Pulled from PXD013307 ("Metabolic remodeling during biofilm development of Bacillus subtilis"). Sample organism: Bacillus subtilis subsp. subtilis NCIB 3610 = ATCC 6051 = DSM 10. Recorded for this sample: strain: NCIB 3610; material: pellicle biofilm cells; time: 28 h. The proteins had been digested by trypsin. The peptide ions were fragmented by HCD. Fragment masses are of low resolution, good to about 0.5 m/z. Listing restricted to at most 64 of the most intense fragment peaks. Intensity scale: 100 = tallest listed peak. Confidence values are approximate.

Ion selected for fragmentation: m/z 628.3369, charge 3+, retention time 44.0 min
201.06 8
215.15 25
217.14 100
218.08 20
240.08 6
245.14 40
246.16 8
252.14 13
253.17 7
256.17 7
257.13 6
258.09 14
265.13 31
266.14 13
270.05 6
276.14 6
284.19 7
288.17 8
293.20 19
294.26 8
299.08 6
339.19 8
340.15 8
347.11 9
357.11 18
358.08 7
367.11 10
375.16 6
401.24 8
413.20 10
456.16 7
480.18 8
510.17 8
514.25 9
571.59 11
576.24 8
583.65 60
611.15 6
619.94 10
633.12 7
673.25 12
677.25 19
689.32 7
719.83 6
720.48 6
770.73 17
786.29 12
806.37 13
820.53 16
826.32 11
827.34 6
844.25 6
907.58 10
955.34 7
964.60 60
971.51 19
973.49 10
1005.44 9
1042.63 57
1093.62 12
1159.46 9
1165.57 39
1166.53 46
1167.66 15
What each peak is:
mz,ion
217.14,a2
583.65,y10++
245.14,b2
1165.57,y10
357.11,y9+++
770.73,y14++
826.32,y7
347.11,y3
514.25,b5-H2O or y14+++
576.24,y5
633.12,y11++
689.32,y6
955.34,y8
719.83,y13++
827.34,y7 iso1
Matches:
* MIVTSSVPLEHLNDSLK (prob. 99%)
Modifications: none
Calculated monoisotopic mass: 1881.9870 Da
Precursor error: +1.0 ppm
Bond coverage: 11 of 16
Protein's organism: Bacillus subtilis
Order not fixed by the main ion series: M1-I2, N13-D14, S15-K17